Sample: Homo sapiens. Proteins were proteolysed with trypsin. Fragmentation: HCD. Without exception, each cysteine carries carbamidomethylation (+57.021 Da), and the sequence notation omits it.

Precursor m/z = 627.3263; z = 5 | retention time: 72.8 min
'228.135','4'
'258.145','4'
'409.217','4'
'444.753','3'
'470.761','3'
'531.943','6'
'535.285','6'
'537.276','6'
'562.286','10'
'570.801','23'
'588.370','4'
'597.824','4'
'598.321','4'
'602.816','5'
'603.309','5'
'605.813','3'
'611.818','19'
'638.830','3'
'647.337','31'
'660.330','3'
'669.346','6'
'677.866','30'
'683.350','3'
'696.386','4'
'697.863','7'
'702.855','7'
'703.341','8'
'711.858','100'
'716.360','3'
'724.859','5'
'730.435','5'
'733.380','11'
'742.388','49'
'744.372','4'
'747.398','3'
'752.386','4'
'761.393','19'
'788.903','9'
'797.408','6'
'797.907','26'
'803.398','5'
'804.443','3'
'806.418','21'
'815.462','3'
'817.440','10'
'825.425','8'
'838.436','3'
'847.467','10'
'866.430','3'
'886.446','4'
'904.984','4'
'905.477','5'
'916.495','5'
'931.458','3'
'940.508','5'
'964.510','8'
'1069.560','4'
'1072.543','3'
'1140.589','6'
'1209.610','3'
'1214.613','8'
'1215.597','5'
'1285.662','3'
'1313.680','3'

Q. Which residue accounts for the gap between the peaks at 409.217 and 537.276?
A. They sit 128.059 apart, and that matches glutamine (Q) (residue mass 128.059).

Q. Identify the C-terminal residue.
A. Lysine (K)

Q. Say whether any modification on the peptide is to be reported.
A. The answer is no.

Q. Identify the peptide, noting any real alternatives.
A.
* HASLQNSQRTVAEVQETLAEMIRQHQK (confident, 99%)

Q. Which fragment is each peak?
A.
228.135 → internal VQ
258.145 → y2-NH3+
409.217 → b4+
470.761 → y7++
535.285 → y8++
537.276 → b5+
562.286 → b10++
570.801 → y9++
602.816 → b11-H2O++
603.309 → b11-NH3++
611.818 → b11++
638.830 → b12-NH3++
647.337 → b12++
669.346 → y11-NH3++
677.866 → y11++
696.386 → y5+
702.855 → b13-H2O++
703.341 → b13-NH3++
711.858 → b13++
733.380 → y12-H2O++
742.388 → y12++
752.386 → b14-H2O++
761.393 → b14++
797.408 → y13-H2O++
797.907 → y13-NH3++
806.418 → y13++
825.425 → b15++
931.458 → b17-H2O++
940.508 → y7+
1069.560 → y8+
1140.589 → y9+

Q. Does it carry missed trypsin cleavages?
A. Missed cleavage count: 2; located after R9 and R23.

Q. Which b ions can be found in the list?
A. b4, b5, b10, b11, b12, b13, b14 and b15.

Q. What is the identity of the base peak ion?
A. It is b13++ at m/z 711.858: the first 13 residues (HASLQNSQRTVAE), charge 2+.